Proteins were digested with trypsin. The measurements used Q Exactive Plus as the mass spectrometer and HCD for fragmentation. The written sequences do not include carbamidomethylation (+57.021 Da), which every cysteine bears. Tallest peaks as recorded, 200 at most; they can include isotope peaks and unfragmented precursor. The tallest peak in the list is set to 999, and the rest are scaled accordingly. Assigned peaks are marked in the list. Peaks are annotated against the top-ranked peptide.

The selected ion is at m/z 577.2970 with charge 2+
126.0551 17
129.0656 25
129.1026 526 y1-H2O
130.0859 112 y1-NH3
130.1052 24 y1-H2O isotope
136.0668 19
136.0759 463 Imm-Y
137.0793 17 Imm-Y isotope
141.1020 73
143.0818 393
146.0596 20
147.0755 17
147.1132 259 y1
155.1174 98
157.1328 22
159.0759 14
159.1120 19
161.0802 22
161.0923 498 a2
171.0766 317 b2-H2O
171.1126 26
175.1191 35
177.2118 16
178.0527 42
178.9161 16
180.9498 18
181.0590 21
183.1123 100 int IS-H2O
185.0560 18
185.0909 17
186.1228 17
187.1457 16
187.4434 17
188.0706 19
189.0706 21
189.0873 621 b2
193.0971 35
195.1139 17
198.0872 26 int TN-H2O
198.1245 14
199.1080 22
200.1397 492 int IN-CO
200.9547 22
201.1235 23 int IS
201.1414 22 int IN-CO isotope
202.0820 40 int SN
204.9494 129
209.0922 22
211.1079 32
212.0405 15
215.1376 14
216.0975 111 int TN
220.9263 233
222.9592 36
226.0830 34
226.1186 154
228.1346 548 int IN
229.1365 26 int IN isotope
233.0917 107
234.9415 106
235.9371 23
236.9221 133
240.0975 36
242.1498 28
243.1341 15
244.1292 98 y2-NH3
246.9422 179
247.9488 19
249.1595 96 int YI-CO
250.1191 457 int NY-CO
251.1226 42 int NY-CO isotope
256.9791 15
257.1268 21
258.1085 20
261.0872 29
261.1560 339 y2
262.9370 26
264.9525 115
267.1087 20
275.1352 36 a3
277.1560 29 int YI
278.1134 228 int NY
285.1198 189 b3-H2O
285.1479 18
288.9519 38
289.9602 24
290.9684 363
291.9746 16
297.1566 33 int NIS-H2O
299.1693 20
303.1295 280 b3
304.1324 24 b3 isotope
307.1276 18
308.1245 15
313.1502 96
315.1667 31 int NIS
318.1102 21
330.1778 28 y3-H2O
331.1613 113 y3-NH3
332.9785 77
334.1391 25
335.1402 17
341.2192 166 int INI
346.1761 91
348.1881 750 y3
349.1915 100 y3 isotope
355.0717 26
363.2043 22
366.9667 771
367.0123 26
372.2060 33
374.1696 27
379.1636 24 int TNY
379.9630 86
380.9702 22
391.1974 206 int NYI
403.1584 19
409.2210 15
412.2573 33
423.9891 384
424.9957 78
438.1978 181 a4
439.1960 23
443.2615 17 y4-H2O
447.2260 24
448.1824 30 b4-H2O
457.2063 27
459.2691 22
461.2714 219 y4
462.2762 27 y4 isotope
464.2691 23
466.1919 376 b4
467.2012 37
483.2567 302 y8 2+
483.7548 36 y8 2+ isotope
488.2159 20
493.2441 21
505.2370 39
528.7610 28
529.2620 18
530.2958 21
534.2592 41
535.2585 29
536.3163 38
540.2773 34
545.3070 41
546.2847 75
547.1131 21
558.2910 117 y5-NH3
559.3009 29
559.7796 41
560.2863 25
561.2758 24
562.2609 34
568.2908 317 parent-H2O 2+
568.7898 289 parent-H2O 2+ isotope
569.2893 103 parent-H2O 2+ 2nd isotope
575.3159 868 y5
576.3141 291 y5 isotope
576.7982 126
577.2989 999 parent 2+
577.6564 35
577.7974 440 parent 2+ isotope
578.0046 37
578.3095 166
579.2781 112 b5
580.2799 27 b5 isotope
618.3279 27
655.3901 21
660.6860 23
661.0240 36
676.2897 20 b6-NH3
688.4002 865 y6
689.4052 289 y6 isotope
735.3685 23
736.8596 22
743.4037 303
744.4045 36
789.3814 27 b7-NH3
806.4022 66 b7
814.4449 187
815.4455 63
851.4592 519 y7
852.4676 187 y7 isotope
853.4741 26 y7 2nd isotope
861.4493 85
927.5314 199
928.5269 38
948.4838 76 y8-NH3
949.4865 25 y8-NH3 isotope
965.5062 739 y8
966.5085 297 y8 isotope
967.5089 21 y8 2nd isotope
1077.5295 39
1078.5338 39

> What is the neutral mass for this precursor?
Take the m/z, subtract 1.00728, multiply what remains by 2, and you get 1152.579 Da.

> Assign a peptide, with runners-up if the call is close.
1) STNYINISNK (confidence 99%)

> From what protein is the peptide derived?
RCR-type E3 ubiquitin transferase (DDB_G0284853, Q54P29), residues 3256 to 3265.

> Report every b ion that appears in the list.
b2, b3, b4, b5 and b7.

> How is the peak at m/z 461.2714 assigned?
Peak at m/z 461.2714, assigned y4: the last 4 residues (ISNK), charge 1+.